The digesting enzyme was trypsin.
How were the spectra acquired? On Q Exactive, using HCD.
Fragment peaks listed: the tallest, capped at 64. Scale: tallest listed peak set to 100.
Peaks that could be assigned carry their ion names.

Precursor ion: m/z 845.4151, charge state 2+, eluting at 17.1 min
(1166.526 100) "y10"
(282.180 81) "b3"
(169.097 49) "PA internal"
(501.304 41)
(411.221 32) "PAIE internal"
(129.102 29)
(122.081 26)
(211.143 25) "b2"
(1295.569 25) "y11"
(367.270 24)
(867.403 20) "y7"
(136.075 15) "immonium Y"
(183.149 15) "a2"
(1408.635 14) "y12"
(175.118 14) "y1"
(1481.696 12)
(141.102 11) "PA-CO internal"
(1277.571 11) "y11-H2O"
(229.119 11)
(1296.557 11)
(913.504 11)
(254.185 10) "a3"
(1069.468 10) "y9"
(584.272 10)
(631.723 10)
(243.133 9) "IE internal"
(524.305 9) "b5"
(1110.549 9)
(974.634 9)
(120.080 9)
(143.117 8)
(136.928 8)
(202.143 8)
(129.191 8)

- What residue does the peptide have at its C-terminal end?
  Arginine, written R.

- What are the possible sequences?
  LPAIEPSDQGQYLCR (confidence 99%)

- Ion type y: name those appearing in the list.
  y1, y7, y9, y10, y11 and y12.

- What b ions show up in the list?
  b2, b3 and b5.

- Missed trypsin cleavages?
  No, none.